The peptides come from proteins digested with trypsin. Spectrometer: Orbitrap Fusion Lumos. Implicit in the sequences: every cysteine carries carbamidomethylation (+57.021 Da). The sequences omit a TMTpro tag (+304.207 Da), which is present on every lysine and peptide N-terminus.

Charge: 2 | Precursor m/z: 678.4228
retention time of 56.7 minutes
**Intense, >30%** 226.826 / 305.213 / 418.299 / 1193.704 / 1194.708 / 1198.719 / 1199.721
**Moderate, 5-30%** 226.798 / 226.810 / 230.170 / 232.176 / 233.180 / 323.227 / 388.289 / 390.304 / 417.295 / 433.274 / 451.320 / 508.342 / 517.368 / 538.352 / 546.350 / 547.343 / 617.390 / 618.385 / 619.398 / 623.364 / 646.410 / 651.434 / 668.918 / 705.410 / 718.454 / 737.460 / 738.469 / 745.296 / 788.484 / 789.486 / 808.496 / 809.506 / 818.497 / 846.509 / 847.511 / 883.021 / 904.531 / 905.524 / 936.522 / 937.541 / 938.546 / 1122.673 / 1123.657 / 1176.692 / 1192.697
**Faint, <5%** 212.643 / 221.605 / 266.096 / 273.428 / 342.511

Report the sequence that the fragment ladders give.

Taking the precursor at m/z 678.4228 with its charge of 2+, we get a neutral mass of 1354.831 Da.

In the y series, reading runs from the C-terminus and begins at water plus a proton (19.018):
y1 451.320: +432.302 = K(+304.21)
y2 538.352: +87.032 = S
y3 651.434: +113.082 = L/I
y4 738.469: +87.035 = S
y5 809.506: +71.037 = A
y6 938.546: +129.040 = E
Last y ion to MH+: 417.29 = L/I with the terminal +304.21

b-ion series, N-terminus onward, starting at 1.007 (a proton):
b1 418.299: +417.292 = L/I with the terminal +304.21
b2 547.343: +129.044 = E
b3 618.385: +71.042 = A
b4 705.410: +87.025 = S
b5 818.497: +113.087 = L/I
b6 905.524: +87.027 = S
Taking water and the last b ion from MH+ leaves 432.30 = K(+304.21)

Calculated mass 1354.832 Da; matched peptide IEASISK. Note that the steps do not separate L from I.

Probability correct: 99%
Identified fragments: b1 (418.299), cleaved tag (305.213), y2 (538.352), y6 (938.546), y1 (451.320), y4 (738.469), y5 (809.506), a1 (390.304), b2 (547.343), b4 (705.410), b5 (818.497), b3 (618.385), y3 (651.434), b6 (905.524)